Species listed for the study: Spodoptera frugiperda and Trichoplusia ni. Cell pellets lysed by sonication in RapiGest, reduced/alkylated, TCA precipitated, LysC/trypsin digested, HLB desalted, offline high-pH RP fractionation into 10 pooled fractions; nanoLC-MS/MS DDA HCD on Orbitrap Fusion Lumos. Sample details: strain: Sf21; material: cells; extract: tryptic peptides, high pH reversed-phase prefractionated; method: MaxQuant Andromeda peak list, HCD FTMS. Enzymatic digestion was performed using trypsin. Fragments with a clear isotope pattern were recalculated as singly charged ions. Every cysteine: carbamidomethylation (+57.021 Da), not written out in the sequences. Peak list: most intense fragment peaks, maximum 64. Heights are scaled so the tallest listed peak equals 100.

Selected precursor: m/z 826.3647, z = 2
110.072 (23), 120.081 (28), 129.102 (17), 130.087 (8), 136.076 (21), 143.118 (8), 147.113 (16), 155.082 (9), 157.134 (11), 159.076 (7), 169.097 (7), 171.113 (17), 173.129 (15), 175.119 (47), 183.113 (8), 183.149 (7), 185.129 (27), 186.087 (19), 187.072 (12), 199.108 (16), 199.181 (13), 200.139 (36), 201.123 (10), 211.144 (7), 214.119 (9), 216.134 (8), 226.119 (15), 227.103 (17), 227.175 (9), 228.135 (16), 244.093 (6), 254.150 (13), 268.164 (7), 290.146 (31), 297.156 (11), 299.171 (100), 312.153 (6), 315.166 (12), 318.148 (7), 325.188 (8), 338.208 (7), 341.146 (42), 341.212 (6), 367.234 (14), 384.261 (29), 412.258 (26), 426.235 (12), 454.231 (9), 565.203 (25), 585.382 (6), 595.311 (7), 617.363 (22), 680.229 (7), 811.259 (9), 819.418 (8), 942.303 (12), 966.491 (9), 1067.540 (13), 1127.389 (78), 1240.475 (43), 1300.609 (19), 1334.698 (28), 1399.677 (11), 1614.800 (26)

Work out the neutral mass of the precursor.
A neutral mass of 1650.715 Da follows from (m/z − 1.00728) × 2.

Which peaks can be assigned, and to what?
175.119 y1 +R | 290.146 y2 +D | 565.203 y4 +CD | 680.229 y5 +D | 942.303 y7 +MM | 1127.389 y9 +GQ | 1240.475 y10 +I | 185.129 b2 +IA | 299.171 b3 +N | 412.258 b4 +I | 157.134 a2 | 384.261 a4

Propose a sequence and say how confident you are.
- IANIIGQMMDCDDR (99%)

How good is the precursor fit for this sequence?
The deviation from the calculated m/z of 826.3655 is -0.9 ppm.

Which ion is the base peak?
m/z 299.171 is assigned as b3, that is, the first 3 residues (IAN), charge 1+.

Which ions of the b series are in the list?
b2, b3 and b4.